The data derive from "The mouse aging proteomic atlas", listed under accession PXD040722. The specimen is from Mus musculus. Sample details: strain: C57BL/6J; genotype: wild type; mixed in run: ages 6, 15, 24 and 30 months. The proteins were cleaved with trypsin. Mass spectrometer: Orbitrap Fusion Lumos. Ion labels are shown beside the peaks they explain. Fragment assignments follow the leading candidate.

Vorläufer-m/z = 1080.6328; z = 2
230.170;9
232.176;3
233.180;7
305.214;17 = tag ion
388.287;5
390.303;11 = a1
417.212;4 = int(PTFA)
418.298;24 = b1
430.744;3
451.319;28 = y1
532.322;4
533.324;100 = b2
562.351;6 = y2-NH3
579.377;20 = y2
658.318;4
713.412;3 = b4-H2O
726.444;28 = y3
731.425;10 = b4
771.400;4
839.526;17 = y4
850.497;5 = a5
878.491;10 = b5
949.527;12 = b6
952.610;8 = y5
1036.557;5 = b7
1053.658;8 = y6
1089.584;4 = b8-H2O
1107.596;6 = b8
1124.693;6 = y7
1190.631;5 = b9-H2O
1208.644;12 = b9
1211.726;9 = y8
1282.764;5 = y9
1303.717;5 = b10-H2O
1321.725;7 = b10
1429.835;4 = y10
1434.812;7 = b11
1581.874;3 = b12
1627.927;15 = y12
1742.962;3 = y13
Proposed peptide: [TMTpro]-LDPTFASATLLFQK[TMTpro] (confidence 99%)
Mods: a TMTpro tag on the N-terminus and a TMTpro tag on K14; Formula: C89[13C]14H164N18[15N]4O27; Monoisotopic mass: 2159.2487 Da; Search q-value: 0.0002; Organism: Mus musculus; Precursor neutral mass: 2159.251 Da